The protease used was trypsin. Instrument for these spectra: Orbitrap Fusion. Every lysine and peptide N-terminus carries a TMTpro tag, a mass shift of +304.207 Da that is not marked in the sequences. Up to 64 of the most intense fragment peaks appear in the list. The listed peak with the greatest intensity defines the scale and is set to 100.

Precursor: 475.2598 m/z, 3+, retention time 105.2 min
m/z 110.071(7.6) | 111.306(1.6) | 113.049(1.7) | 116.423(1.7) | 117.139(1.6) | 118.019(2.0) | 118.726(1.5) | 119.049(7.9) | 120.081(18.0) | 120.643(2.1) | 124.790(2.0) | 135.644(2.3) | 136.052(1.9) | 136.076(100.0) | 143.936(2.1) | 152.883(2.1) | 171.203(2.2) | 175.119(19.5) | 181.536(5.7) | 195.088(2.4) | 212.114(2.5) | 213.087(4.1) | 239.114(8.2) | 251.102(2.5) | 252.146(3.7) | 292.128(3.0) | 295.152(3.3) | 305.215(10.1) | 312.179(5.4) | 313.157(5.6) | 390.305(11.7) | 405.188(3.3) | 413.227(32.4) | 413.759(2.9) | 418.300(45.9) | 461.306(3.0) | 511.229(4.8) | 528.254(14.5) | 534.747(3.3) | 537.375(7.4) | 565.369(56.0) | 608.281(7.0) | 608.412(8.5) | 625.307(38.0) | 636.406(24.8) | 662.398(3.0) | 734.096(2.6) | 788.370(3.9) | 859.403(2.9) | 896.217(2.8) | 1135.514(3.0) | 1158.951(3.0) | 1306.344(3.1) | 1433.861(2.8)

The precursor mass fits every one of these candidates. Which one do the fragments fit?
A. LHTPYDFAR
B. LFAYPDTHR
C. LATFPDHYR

Answer: B
How many b and y ions does each candidate match? 2 for A, 11 for B and 2 for C.

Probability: 0.99
Annotation: 110.071 Imm-H, 120.081 Imm-F, 136.076 Imm-Y, 175.119 y1, 213.087 int(PD), 239.114 int(TH), 295.152 y2-NH3, 305.215 cleaved tag, 312.179 y2, 313.157 y5++, 390.305 a1, 413.227 y3, 418.300 b1, 511.229 y4-NH3, 528.254 y4, 537.375 a2, 565.369 b2, 608.281 y5-NH3, 608.412 a3, 625.307 y5, 636.406 b3, 788.370 y6, 859.403 y7